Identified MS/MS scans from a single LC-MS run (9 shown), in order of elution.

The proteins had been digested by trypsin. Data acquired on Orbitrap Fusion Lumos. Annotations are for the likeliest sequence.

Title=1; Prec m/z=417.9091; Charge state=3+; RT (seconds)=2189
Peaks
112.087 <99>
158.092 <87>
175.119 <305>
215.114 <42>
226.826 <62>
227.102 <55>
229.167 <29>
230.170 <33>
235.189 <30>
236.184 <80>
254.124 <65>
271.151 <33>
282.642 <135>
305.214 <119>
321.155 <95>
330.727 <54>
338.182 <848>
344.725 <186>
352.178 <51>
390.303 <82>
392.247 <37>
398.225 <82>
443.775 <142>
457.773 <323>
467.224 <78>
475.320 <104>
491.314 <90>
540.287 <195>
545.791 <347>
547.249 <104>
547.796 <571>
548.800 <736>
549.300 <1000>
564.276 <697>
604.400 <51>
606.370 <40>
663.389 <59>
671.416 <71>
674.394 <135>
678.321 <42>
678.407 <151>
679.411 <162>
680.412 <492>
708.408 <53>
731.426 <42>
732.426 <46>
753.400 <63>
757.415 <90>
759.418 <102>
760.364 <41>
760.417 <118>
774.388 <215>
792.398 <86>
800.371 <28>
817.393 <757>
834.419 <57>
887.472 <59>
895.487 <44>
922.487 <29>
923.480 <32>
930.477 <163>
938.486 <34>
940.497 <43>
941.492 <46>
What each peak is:
immonium R-NH3	112.09
y1-NH3	158.09
y1	175.12
internal GGR	271.15
y4++	282.64
intact tag	305.21
y2-NH3	321.16
y2	338.18
b4++	344.73
y5-NH3++	352.18
a1	390.30
b6++	457.77
y3	467.22
b2	475.32
y4-NH3	547.25
y4	564.28
b4-NH3	671.42
y7-NH3	817.39
y7	834.42
Suggested sequence: [+304.2071]-LGGRPEYR, very high
Precursor mass error: -0.1 ppm

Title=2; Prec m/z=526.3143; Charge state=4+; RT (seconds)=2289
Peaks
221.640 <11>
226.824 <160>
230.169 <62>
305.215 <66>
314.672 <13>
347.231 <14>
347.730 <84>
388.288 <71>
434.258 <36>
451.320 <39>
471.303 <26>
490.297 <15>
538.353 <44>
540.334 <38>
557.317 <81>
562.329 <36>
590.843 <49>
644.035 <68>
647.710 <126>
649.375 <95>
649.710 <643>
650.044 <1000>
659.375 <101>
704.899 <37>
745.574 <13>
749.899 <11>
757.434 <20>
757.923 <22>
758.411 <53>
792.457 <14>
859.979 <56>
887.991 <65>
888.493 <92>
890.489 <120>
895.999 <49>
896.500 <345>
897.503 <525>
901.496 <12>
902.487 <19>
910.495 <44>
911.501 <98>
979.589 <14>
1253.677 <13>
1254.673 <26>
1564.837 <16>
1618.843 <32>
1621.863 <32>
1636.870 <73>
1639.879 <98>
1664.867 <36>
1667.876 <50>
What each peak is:
intact tag	305.22
y3++	347.73
b1	434.26
y1	451.32
y7+++	471.30
y6++	490.30
y2	538.35
b4++	562.33
b5++	590.84
b7++	704.90
y4-NH3	792.46
y6	979.59
Suggested sequence: [+304.2071]-EQEK[+304.2071]GLDRSK[+304.2071], high
Precursor mass error: -1.5 ppm

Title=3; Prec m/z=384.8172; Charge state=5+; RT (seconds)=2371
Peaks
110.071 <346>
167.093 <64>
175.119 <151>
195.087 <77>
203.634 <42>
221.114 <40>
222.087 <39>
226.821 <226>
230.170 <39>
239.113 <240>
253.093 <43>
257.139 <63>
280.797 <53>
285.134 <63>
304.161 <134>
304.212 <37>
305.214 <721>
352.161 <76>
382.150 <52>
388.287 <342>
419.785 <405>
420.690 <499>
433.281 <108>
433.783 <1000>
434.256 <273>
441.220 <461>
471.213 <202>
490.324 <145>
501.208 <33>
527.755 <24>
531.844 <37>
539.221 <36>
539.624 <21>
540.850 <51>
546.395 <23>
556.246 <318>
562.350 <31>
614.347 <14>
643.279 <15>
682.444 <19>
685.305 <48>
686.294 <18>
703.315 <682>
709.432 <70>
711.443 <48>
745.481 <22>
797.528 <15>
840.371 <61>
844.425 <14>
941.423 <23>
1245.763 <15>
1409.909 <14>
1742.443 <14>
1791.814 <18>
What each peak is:
immonium H	110.07
y1	175.12
y3++	221.11
internal TH	239.11
internal DH	253.09
internal HF-CO	257.14
y6+++	280.80
internal HF	285.13
y2	304.16
intact tag	305.21
y5++	352.16
y6++	420.69
b2++	433.78
b1	434.26
y3	441.22
y7++	471.21
b3++	490.32
internal THFD	501.21
y8++	527.76
b4-H2O++	531.84
y4-NH3	539.22
b4++	540.85
internal K[+304.2071]I	546.40
y4	556.25
y5-H2O	685.31
y5-NH3	686.29
y5	703.32
y6	840.37
y7	941.42
Suggested sequence: [+304.2071]-EK[+304.2071]ITHFDHER, very high
Precursor mass error: -0.7 ppm

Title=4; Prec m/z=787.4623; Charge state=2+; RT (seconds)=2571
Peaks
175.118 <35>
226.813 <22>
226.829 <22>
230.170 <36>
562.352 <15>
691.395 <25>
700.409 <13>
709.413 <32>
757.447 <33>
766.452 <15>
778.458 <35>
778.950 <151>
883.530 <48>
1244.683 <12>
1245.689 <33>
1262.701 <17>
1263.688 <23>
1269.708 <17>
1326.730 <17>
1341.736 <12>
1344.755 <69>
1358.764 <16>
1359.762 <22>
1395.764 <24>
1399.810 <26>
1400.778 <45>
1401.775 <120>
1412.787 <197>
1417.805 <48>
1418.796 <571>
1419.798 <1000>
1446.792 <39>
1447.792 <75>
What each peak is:
y1	175.12
b2	562.35
b3	691.40
b6++	700.41
precursor-H2O++	778.46
precursor-NH3++	778.95
y4	883.53
b6	1399.81
Suggested sequence: [+42.0106]-SK[+304.2071]EK[+304.2071]FER, high
Precursor mass error: -1.3 ppm

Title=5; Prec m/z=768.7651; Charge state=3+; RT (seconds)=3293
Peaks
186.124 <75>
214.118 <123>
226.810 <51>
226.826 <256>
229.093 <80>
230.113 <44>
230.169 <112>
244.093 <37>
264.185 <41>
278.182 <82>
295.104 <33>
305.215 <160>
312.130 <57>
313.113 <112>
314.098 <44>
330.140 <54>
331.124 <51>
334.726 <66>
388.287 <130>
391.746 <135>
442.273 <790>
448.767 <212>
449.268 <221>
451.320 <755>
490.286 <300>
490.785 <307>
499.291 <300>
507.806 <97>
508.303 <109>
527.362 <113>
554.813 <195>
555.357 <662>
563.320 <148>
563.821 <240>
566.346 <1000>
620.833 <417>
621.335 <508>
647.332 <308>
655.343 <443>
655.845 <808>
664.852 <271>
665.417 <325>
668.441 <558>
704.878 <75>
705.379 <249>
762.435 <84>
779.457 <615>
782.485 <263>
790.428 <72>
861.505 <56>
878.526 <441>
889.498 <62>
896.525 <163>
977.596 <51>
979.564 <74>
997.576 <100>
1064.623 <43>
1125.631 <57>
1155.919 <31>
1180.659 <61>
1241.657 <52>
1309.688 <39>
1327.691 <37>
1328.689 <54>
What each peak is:
internal VN-CO	186.12
internal VN	214.12
internal NN	229.09
internal TQ	230.11
internal QD	244.09
b2++	278.18
intact tag	305.22
internal NNT-H2O	312.13
internal QDS-H2O	313.11
internal NNT	330.14
internal QDS	331.12
b3++	334.73
b4++	391.75
b1	442.27
b5++	448.77
b5++ isotope	449.27
y1	451.32
b6-H2O++	490.29
b6-H2O++ isotope	490.79
b6++	499.29
a2	527.36
b7-NH3++	554.81
b2	555.36
b7++	563.32
y2	566.35
b8++	620.83
b8++ isotope	621.34
b9-H2O++	655.34
y3	665.42
b3	668.44
y10++	704.88
y4-NH3	762.44
y4	779.46
b4	782.49
y5-NH3	861.51
y5	878.53
b5	896.53
y6	977.60
b6-H2O	979.56
b6	997.58
y7	1064.62
b7	1125.63
b9-H2O	1309.69
b9	1327.69
b9 isotope	1328.69
Suggested sequence: [+304.2071]-HIINNTQDSVVNVDK[+304.2071], very high
Precursor mass error: +0.2 ppm

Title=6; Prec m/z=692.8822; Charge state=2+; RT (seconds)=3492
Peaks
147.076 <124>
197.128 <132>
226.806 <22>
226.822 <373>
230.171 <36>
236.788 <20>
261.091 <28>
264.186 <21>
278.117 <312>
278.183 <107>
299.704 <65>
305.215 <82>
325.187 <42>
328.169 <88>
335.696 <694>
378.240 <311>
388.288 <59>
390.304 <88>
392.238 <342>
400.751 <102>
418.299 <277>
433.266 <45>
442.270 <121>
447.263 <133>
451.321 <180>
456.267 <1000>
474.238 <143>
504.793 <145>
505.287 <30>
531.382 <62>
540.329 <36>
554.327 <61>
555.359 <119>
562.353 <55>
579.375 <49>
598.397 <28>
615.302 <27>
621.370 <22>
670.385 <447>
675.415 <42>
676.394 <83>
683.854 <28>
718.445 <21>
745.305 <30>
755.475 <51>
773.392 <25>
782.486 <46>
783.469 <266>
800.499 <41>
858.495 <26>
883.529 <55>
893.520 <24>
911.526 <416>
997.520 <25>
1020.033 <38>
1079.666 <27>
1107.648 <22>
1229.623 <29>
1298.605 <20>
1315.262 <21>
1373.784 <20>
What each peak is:
y1	147.08
internal PV	197.13
y2-NH3	261.09
y2	278.12
intact tag	305.22
internal QPV	325.19
internal PVM	328.17
a1	390.30
b4++	392.24
b1	418.30
b5-H2O++	447.26
b5++	456.27
y4	474.24
b6++	504.79
b7++	554.33
b2	555.36
b3	670.39
a4	755.48
b4	783.47
a5	883.53
b5-H2O	893.52
b5	911.53
b7	1107.65
Suggested sequence: [+304.2071]-IHDIQPVMQ, very high
Precursor mass error: -0.5 ppm

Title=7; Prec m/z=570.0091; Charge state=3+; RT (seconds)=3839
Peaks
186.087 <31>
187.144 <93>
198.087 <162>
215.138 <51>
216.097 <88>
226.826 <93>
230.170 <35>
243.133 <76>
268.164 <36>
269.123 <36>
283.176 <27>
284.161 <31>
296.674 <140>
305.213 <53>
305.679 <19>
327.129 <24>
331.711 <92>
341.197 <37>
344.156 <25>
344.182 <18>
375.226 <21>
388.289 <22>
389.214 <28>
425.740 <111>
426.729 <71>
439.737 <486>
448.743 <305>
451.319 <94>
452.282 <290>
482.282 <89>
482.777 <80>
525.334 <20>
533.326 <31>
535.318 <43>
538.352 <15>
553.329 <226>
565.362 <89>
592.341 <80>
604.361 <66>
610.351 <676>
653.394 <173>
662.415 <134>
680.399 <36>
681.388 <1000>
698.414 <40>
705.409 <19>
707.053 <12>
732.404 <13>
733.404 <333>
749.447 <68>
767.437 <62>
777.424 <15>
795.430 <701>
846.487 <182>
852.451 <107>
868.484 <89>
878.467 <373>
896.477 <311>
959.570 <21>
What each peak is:
intact tag	305.21
y3++	331.71
y4++	375.23
y1	451.32
b2	533.33
y2	565.36
b3	604.36
y3	662.42
a4	705.41
b4	733.40
y4	749.45
b5	846.49
b6	959.57
Suggested sequence: [+304.2071]-VEAEIISPNK[+304.2071], high
Precursor mass error: -0.5 ppm

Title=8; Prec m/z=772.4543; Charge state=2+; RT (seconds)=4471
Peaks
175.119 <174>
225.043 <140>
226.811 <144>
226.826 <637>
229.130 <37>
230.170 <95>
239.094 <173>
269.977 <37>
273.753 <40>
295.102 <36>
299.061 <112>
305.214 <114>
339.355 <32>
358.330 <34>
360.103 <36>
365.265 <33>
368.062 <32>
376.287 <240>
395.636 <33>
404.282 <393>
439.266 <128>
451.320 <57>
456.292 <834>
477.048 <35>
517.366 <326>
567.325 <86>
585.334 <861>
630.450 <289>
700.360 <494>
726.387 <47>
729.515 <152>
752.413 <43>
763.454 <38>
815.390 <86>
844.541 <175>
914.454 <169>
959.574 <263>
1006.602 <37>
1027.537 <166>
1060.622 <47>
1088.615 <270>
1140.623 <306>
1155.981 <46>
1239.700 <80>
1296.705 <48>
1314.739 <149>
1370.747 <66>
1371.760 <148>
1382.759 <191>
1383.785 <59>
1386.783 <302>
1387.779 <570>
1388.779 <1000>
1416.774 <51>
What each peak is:
y1	175.12
y2-NH3	229.13
intact tag	305.21
internal DDE	360.10
a1	376.29
b1	404.28
y4-NH3	439.27
y4	456.29
b2	517.37
y5-H2O	567.33
y5	585.33
b3	630.45
y6	700.36
b4	729.52
precursor-H2O++	763.45
y7	815.39
b5	844.54
y8	914.45
b6	959.57
y9	1027.54
a7	1060.62
b7	1088.62
y10	1140.62
Suggested sequence: [+304.2071]-VLIVDDEPLAR, very high
Precursor mass error: -0.1 ppm

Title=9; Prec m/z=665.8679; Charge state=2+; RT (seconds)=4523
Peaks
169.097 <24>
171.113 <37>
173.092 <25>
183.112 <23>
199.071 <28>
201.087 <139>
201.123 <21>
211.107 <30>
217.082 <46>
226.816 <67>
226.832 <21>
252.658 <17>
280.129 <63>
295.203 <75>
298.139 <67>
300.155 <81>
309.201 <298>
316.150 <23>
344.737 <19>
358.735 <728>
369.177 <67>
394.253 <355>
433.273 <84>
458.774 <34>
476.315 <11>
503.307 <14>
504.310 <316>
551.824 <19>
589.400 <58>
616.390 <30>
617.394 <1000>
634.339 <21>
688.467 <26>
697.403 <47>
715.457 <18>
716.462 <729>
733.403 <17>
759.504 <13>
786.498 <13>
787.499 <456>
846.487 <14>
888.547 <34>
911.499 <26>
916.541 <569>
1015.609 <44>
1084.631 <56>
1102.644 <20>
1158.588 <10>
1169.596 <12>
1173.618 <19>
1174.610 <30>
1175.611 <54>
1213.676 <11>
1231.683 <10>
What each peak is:
b3	634.34
y5	697.40
b4	733.40
b5	846.49
y7	911.50
Suggested sequence: [+304.2071]-DVDVLYFR, high
Precursor mass error: -3.1 ppm